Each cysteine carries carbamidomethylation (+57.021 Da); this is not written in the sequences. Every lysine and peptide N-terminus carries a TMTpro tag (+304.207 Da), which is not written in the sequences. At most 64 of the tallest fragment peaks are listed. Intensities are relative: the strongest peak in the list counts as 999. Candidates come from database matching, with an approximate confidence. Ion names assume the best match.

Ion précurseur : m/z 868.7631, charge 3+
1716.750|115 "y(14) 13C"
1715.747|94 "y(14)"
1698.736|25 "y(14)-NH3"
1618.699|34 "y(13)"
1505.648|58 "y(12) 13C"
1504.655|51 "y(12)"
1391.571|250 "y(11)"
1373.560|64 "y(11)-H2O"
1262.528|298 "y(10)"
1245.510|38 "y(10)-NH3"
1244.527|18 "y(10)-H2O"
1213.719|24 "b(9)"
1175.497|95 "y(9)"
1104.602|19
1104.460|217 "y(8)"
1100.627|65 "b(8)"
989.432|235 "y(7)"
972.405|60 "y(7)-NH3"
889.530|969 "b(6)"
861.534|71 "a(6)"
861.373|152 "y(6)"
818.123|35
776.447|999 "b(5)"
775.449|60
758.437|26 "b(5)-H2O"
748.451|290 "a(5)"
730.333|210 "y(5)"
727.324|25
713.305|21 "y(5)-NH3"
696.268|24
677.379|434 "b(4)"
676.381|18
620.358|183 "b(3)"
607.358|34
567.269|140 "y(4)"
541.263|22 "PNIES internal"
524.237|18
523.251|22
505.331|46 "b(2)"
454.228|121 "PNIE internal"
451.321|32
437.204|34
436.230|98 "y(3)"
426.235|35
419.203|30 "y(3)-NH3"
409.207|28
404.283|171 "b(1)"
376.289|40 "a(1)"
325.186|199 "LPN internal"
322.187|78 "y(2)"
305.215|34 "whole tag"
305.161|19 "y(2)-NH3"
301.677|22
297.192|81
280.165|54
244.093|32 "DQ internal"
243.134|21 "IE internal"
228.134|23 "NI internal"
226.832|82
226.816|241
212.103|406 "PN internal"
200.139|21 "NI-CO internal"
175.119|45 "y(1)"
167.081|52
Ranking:
1. VTDGVLPNIESADQMYMNFR, almost certain, 99%
Calculated mass: 2603.2684 Da; Order not shown by the fragments: none

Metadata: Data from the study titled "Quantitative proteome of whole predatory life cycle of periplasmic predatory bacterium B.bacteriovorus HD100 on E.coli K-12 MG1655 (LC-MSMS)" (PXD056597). This sample is of Bdellovibrio bacteriovorus HD100 origin. Sample conditions: strain: HD100 and K-12 MG1655; material: cell pellet; genotype: wild type; medium: Ca/HEPES buffer. Cleavage enzyme: trypsin. The experiment used Orbitrap Fusion Lumos as its mass spectrometer.